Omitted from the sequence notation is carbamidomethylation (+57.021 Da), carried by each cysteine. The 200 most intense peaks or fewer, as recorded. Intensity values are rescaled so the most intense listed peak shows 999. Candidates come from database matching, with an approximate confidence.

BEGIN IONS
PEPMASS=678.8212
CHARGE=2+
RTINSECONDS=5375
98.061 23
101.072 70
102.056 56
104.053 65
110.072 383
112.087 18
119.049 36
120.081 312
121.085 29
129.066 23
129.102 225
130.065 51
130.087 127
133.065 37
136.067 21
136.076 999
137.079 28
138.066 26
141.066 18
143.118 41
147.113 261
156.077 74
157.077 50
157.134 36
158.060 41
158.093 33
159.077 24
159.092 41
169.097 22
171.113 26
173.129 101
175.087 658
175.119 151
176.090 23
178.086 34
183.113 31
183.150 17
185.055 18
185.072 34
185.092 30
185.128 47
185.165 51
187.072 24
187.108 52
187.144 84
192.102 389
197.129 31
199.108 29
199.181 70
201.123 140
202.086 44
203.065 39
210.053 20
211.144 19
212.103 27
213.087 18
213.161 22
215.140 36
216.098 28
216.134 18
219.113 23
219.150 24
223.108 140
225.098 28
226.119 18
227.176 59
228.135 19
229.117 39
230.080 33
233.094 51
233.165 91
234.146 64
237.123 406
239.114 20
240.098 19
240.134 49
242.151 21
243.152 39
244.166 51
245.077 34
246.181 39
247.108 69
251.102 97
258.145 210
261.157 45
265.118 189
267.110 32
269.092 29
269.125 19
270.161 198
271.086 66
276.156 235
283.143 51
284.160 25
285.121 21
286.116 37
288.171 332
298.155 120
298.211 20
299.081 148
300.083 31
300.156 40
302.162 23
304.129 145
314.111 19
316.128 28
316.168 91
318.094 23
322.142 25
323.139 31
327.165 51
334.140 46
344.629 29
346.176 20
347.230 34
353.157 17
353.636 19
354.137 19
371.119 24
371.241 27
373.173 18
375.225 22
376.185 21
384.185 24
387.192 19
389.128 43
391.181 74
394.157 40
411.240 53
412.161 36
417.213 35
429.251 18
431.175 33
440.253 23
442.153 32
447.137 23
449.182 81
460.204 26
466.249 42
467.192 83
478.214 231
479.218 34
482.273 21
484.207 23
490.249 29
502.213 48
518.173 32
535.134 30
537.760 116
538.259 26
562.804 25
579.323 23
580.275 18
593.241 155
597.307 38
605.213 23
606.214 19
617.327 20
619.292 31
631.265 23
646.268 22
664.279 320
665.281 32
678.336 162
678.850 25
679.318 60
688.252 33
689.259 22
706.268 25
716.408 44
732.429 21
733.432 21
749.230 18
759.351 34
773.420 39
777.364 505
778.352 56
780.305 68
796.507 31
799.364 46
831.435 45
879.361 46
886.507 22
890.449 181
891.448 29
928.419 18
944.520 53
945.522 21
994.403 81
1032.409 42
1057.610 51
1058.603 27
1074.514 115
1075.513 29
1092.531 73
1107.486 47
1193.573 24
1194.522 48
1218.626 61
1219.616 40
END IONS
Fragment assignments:
mz,ion
147.113,y1
276.156,y2
391.181,y3
478.214,y4
593.241,y5
664.279,y6
777.364,y7
890.449,y8
1092.531,y9
1193.573,y10
265.118,b2
467.192,b3
580.275,b4
129.102,y1-H2O
130.087,y1-NH3
258.145,y2-H2O
373.173,y3-H2O
460.204,y4-H2O
646.268,y6-H2O
759.351,y7-H2O
1074.514,y9-H2O
537.760,y9-H2O++
247.108,b2-H2O
449.182,b3-H2O
237.123,a2
157.134,int LA-CO
159.077,int AD-CO
185.055,int DS-H2O
185.128,int LA
187.072,int AD
199.181,int IL-CO
203.065,int DS
227.176,int IL
245.077,int DE
286.116,int TW(ox)-H2O
288.171,int W(ox)I-CO
298.211,int ILA
300.083,int DSD-H2O
300.156,int LAD
304.129,int TW(ox)
316.168,int W(ox)I
318.094,int DSD
389.128,int ADSD
417.213,int TW(ox)I
429.251,int W(ox)IL
447.137,int DSDE
102.056,imm E
136.076,imm Y
159.092,imm W
137.079,imm Y iso1
479.218,y4 iso1
538.259,y9-H2O++ iso1
665.281,y6 iso1
891.448,y8 iso1
1075.513,y9-H2O iso1
Likeliest peptide: YTW(ox)ILADSDEK
Confidence in the match: 0.90
Modified residues: oxidation on W3; Monoisotopic mass: 1355.6245 Da; Error: +2.5 ppm; Matched intensity: 45%; Cleavages seen: 10 of 10; Order not shown by the fragments: none

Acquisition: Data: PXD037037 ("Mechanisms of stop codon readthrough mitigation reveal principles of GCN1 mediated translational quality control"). The study covers Caenorhabditis elegans and Homo sapiens. Digested with trypsin. Measured on Q Exactive HF (HCD).